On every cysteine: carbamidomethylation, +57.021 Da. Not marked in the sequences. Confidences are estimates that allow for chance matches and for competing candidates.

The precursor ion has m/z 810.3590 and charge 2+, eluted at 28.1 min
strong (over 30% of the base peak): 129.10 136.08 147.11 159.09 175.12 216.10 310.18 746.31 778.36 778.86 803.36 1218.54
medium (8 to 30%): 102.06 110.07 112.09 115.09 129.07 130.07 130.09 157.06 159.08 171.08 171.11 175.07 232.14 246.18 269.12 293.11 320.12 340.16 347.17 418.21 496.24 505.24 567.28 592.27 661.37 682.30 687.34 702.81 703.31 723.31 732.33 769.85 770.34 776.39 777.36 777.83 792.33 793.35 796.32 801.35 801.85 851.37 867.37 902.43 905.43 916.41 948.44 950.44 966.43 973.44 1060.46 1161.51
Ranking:
1. TNWGTSGPHDAGEYK [0.99]
PTMs: none
Precursor error: +1.4 ppm
Precursor neutral mass: 1618.703 Da
Peak labels: 102.06: imm(E) | 110.07: imm(H) | 129.10: y1-H2O | 130.09: y1-NH3 | 136.08: imm(Y) | 147.11: y1 | 159.09: imm(W) | 216.10: b2 | 310.18: y2 | 496.24: y4 | 567.28: y5 | 682.30: y6 | 702.81: y13²⁺ | 801.35: b8 | 801.85: precursor-NH3²⁺ | 916.41: y8 | 973.44: y9 | 1060.46: y10 | 1161.51: y11 | 1218.54: y12

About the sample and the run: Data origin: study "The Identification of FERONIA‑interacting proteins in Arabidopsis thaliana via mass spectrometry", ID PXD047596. The specimen is from Arabidopsis thaliana. Digestion was done with trypsin. Fragmentation by HCD; spectra measured on Q Exactive HF-X.